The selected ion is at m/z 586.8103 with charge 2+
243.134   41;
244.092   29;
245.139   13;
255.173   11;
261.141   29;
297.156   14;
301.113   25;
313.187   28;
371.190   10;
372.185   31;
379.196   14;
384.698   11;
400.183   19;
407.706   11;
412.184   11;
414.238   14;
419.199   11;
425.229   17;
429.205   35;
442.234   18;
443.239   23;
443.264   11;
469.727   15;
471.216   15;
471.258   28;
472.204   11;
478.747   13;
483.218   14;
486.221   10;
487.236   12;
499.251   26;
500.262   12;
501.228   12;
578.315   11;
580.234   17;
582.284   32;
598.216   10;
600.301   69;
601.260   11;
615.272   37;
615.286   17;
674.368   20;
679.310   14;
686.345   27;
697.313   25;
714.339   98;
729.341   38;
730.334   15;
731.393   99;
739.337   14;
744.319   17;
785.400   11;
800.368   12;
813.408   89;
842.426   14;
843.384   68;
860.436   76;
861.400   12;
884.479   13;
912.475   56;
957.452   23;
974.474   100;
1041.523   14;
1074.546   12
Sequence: ALAGSAVGGEDIL
Chance of being right: 0.45
Peak labels: 313.187 (b4); 443.264 (a6); 471.258 (b6); 813.408 (b10); 842.426 (y9-H2O); 860.436 (y9); 1041.523 (b12)

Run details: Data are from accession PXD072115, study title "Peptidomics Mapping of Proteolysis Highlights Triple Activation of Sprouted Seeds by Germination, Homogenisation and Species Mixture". Recorded on timsTOF Pro.